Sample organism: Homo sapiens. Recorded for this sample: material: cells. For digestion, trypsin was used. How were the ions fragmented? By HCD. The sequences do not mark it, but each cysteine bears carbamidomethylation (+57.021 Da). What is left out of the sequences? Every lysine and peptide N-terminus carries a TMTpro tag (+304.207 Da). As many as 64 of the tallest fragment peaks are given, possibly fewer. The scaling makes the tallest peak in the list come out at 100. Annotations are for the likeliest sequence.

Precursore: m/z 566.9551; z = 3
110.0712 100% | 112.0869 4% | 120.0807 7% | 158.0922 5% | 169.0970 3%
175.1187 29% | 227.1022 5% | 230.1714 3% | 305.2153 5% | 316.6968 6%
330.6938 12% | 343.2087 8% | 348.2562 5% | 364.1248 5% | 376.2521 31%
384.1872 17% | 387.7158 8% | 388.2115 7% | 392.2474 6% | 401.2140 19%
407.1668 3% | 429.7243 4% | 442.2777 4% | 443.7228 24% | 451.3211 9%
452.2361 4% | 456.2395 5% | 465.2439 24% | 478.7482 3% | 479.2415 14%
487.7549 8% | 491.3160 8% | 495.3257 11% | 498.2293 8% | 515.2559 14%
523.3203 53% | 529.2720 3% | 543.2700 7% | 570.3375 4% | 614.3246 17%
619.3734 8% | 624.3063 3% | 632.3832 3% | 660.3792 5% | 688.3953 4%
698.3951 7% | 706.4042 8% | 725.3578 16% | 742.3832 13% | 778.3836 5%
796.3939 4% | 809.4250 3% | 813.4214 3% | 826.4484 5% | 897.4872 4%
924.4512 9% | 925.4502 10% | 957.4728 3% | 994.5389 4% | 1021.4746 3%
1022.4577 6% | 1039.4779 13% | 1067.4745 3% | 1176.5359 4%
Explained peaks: 110.0712: imm H, 112.0869: imm R-NH3, 120.0807: imm F, 158.0922: y1-NH3, 175.1187: y1, 227.1022: PE internal, 305.2153: tag ion, 330.6938: b3 2+, 348.2562: a1, 364.1248: HN[Ammonia-loss]E internal, 376.2521: b1, 384.1872: y3-NH3, 401.2140: y3, 443.7228: b5 2+, 479.2415: b6 2+, 495.3257: a2, 498.2293: y4-NH3, 515.2559: y4, 523.3203: b2, 543.2700: b7 2+, 614.3246: y5, 632.3832: a3, 660.3792: b3, 725.3578: y6-NH3, 742.3832: y6, 796.3939: y7-NH3, 813.4214: y7, 924.4512: y8-H2O, 925.4502: y8-H2O 13C, 957.4728: b6, 1021.4746: y9-H2O, 1022.4577: y9-NH3, 1039.4779: y9, 1176.5359: y10
Suggested sequence: AFHN[Ammonia-loss]EAQVNPER - 50%; alternatively AFHNEAQ[Ammonia-loss]VNPER - 5%; alternatively other - 45%
The fragments leave the site open.